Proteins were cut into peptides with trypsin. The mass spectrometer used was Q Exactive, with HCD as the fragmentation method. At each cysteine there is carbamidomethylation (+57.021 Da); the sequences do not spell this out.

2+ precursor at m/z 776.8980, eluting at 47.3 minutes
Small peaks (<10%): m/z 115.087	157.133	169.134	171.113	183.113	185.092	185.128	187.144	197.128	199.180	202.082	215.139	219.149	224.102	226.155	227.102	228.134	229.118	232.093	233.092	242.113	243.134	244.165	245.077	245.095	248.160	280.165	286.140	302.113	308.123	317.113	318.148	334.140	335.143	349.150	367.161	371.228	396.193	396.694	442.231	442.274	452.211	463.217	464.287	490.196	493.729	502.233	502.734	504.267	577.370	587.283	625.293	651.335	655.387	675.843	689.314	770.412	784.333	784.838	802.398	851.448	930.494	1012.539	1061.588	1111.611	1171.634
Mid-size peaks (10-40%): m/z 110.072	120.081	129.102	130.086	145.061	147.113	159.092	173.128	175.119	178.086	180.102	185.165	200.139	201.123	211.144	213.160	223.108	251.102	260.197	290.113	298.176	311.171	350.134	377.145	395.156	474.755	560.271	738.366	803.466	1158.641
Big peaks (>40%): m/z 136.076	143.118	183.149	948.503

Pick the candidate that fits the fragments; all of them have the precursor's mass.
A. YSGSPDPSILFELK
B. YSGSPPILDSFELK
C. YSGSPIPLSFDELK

C, i.e. YSGSPIPLSFDELK. Number of matched b and y ions: 7 for A, 9 for B and 13 for C.

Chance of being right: 0.99
Ions assigned: 120.081 [imm. F], 129.102 [y1-H2O+], 130.086 [y1-NH3+], 136.076 [imm. Y], 147.113 [y1+], 223.108 [a2+], 224.102 [int. GSP-H2O], 232.093 [int. SGS], 233.092 [b2-H2O+], 242.113 [int. GSP], 251.102 [b2+], 260.197 [y2+], 280.165 [int. SPI-H2O], 290.113 [b3-H2O+], 298.176 [int. SPI], 308.123 [b3+], 350.134 [int. SFD], 367.161 [a4+], 371.228 [y3-H2O+], 377.145 [b4-H2O+], 395.156 [b4+], 463.217 [int. LSFD], 474.755 [y8++], 504.267 [y4+], 560.271 [int. PLSFD], 587.283 [b6-H2O+], 651.335 [y5+], 689.314 [int. PLSFDE], 738.366 [y6+], 851.448 [y7+], 930.494 [y8-H2O+], 948.503 [y8+], 1061.588 [y9+], 1158.641 [y10+]